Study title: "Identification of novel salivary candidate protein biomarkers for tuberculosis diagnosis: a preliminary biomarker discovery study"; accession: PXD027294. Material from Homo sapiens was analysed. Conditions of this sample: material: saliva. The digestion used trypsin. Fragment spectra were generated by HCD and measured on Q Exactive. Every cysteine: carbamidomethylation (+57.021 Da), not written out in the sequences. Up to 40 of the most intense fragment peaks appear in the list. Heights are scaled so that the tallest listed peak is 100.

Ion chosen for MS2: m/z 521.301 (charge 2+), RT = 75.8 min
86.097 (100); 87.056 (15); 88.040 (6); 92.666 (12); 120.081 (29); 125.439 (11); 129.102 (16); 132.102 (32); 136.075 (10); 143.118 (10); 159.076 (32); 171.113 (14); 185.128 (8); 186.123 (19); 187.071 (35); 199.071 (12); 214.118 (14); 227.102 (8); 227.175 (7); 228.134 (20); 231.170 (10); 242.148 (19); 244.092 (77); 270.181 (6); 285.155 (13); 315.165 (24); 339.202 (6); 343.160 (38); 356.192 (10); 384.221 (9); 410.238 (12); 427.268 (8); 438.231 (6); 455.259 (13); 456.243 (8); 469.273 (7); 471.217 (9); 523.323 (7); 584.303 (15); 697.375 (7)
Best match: DAGVIAGLNVL
Probability correct: 99%
Also possible: n/a
Calculated mass: 1040.5866 Da
Matched intensity: 76%
Backbone bonds with an ion: 7 of 10
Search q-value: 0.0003
Precursor neutral mass: 1040.587 Da
Cleavage: one end was not made by the enzyme
Order not fixed by the main ion series: D1-A2, A6-G7, L8-N9
Ion assignments: immonium L/I 86.097, immonium N 87.056, a(1) 88.040, y(1) 132.102, internal-GL-CO 143.118, a(2) 159.076, internal-GL 171.113, internal-IA 185.128, internal-NV-CO 186.123, b(2) 187.071, internal-NV 214.118, internal-LN 228.134, y(2) 231.170, internal-IAG 242.148, b(3) 244.092, internal-GVI 270.181, internal-GLN 285.155, a(4) 315.165, b(4) 343.160, internal-AGLN 356.192, internal-GLNV 384.221, b(5)-H2O 438.231, b(5) 456.243, b(7) 584.303